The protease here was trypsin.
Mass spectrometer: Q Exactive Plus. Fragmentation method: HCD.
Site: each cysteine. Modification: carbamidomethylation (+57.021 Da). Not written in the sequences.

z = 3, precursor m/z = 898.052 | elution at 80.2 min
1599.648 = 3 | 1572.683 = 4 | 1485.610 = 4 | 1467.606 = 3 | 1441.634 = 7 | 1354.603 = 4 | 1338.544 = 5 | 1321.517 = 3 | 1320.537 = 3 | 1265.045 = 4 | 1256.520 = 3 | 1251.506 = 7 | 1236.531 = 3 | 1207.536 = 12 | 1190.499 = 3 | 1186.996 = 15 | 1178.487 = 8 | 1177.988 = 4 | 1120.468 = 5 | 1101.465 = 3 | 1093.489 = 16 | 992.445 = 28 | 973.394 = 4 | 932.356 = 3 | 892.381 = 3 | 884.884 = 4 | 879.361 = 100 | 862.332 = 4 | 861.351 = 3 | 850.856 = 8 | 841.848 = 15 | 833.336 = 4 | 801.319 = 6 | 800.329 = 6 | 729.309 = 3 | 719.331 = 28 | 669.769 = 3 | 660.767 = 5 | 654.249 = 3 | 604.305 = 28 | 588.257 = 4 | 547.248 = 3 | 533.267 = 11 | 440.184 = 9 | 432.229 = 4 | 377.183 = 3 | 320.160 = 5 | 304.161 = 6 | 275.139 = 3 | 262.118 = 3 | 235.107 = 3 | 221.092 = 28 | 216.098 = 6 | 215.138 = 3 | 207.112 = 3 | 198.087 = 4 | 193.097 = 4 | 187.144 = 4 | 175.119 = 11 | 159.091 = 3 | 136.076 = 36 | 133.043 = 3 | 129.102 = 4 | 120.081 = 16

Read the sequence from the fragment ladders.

A precursor at m/z 898.052 with charge 3+ means a neutral mass of 2691.134 Da.

y ions in order from the C-terminus, measured from water plus a proton (19.018):
y1 175.119: +156.101 = R
y2 304.161: +129.042 = E
y4 533.267: +229.106 = a gap (could be Q + T, in either order)
y5 604.305: +71.038 = A
y6 719.331: +115.026 = D
y7 879.361: +160.030 = C(+57.02)
y8 992.445: +113.084 = L/I
y9 1093.489: +101.044 = T
y10 1207.536: +114.047 = N
y11 1354.603: +147.067 = F
y12 1441.634: +87.031 = S
y13 1572.683: +131.049 = M
Final y -> MH+: 1119.46 = an unread stretch

The b ladder begins at 1.007 (a proton) and is read from the N-terminus:
b2 221.092: +220.085 = a gap (could be G + Y, in either order)
b3 320.160: +99.068 = V
b4 377.183: +57.023 = G
b? 973.394: +596.211 = an unread stretch
b? 1120.468: +147.074 = F
b? 1251.506: +131.038 = M
b? 1338.544: +87.038 = S
b? 1485.610: +147.066 = F
b? 1599.648: +114.038 = N

Putting the steps together: (220.085 Da)VG(596.211 Da)FMSFNTLCDA(229.106 Da)ER. This is not a full sequence. Each L may be isoleucine.

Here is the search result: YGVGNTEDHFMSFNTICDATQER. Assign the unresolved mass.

- YG: calculated 220.085, observed 220.085
- NTEDH: calculated 596.219, observed 596.211
- TQ: calculated 229.106, observed 229.106
Total: 2691.133 Da calculated, 2691.134 Da from the precursor.

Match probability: 0.99
Annotated peaks: y7 = 879.361 | immonium Y = 136.076 | y6 = 719.331 | y8 = 992.445 | y5 = 604.305 | b2 = 221.092 | immonium F = 120.081 | y9 = 1093.489 | y20^2 = 1186.996 | b15-H2O^2 = 841.848 | y10 = 1207.536 | y1 = 175.119 | y4 = 533.267 | y7^2 = 440.184 | y20-NH3^2 = 1178.487 | b15^2 = 850.856 | b11 = 1251.506 | y12 = 1441.634 | b14^2 = 800.329 | internal-NT = 216.098 | y2 = 304.161 | b3 = 320.160 | b12-H2O^2 = 660.767 | b10 = 1120.468 | b12 = 1338.544 | b9 = 973.394 | y11 = 1354.603 | b13 = 1485.610 | internal-NT-H2O = 198.087 | y22^2 = 1265.045 | internal-TI-CO = 187.144 | y13 = 1572.683 | y7-NH3 = 862.332 | y20-H2O^2 = 1177.988 | a2 = 193.097 | b14 = 1599.648 | b13-H2O = 1467.606 | y9^2 = 547.248 | internal-SF = 235.107 | b12-H2O = 1320.537 | y10-NH3 = 1190.499 | b4 = 377.183 | y7-H2O = 861.351 | y21^2 = 1236.531 | b12-NH3 = 1321.517 | y22-NH3^2 = 1256.520 | b12^2 = 669.769 | internal-FN = 262.118 | y18^2 = 1101.465 | internal-SF-CO = 207.112 | immonium C(cam) = 133.043 | internal-TI = 215.138 | prec-NH3^3 = 892.381